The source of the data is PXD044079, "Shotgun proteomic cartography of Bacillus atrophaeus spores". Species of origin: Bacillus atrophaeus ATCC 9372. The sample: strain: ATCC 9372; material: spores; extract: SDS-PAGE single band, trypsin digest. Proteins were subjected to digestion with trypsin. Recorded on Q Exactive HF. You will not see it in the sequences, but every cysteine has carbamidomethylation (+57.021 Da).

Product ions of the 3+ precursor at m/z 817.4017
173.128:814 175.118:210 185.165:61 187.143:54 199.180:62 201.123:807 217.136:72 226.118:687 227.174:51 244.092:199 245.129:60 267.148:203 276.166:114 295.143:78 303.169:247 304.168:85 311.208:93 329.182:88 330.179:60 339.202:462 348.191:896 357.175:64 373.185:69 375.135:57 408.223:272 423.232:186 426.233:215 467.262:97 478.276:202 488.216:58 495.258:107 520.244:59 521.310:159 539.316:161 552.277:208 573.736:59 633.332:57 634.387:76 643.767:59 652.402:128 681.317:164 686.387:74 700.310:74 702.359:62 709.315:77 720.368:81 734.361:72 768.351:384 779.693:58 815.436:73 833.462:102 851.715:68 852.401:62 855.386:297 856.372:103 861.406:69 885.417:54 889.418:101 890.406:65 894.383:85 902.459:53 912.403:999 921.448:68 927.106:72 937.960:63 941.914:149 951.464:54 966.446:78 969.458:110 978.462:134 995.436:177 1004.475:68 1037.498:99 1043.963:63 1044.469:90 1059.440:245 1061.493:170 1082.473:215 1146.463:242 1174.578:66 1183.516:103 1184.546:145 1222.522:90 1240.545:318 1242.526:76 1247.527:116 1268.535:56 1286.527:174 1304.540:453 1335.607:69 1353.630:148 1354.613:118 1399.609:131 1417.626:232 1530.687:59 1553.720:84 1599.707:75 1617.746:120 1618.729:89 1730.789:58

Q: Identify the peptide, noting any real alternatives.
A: SLFFPQISILGTSM(ox)GSSEEFTR (99%)

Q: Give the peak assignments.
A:
173.128: a2
175.118: y1
199.180: int IL-CO
201.123: b2
226.118: int PQ
227.174: int IL
245.129: int FP
267.148: int FF-CO
276.166: y2
295.143: int FF
329.182: int QIS
330.179: b3-H2O
339.202: int PQI
348.191: b3
373.185: int FPQ
423.232: y3
426.233: int PQIS
467.262: a4
495.258: b4
539.316: int PQISI
552.277: y4
573.736: y10^2
643.767: y12-H2O^2
652.402: int PQISIL
681.317: y5
700.310: y13-H2O^2
702.359: b6-H2O
709.315: y13^2
720.368: b6
768.351: y6
815.436: b7-H2O
833.462: b7
855.386: y7
894.383: y8-H2O
912.403: y8
969.458: y18-H2O^2
978.462: y18^2
995.436: y9-CH4SO
1059.440: y9
1082.473: y10-CH4SO
1146.463: y10
1183.516: y11-CH4SO
1240.545: y12-CH4SO
1247.527: y11
1286.527: y12-H2O
1304.540: y12
1353.630: y13-CH4SO
1399.609: y13-H2O
1417.626: y13
1617.746: y15

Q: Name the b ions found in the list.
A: b2, b3, b4, b6 and b7.

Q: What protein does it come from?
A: Oxidoreductase (BATR1942_07305, A0ABN3Z8R7), residues 264 to 285.